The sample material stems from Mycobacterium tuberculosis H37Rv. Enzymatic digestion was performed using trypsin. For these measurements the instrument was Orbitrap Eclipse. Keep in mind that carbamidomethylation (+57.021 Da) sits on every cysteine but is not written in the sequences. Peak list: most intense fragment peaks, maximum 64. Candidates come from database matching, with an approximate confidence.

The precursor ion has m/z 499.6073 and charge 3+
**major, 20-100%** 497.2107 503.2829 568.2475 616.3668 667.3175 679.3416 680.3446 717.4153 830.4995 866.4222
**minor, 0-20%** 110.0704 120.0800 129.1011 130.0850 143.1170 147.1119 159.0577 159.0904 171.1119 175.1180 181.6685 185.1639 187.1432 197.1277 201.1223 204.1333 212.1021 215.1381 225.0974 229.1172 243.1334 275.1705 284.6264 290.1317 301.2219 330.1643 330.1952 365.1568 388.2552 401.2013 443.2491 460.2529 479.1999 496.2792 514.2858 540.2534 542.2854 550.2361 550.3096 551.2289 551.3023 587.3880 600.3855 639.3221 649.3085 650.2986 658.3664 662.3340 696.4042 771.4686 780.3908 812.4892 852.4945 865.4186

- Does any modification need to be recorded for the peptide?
  Nope.

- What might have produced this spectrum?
  HSGTNAVLTLDIAGK (prob. 99%)

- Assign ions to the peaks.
  147.1119 -> y1+, 204.1333 -> y2+, 275.1705 -> y3+, 388.2552 -> y4+, 503.2829 -> y5+, 616.3668 -> y6+, 717.4153 -> y7+, 830.4995 -> y8+, 225.0974 -> b2+, 497.2107 -> b5+, 568.2475 -> b6+, 284.6264 -> b6++, 667.3175 -> b7+, 780.3908 -> b8+, 129.1011 -> y1-H2O+, 130.0850 -> y1-NH3+, 812.4892 -> y8-H2O+, 365.1568 -> b4-H2O+, 479.1999 -> b5-H2O+, 550.2361 -> b6-H2O+, 551.2289 -> b6-NH3+, 649.3085 -> b7-H2O+, 650.2986 -> b7-NH3+, 540.2534 -> a6+, 639.3221 -> a7+, 143.1170 -> internal-AV-CO, 171.1119 -> internal-AV, 187.1432 -> internal-LT-CO, 197.1277 -> internal-LT-H2O, 201.1223 -> internal-LD-CO, 215.1381 -> internal-LT, 229.1172 -> internal-LD, 330.1643 -> internal-TLD, 443.2491 -> internal-LTLD, 110.0704 -> immonium H

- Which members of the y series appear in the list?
  y1, y2, y3, y4, y5, y6, y7 and y8.

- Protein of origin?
  Large ribosomal subunit protein bL25 (rplY, P9WHB5), residues 58 to 72.

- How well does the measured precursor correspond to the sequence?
  We calculate m/z 499.6071, so the error is +0.4 ppm.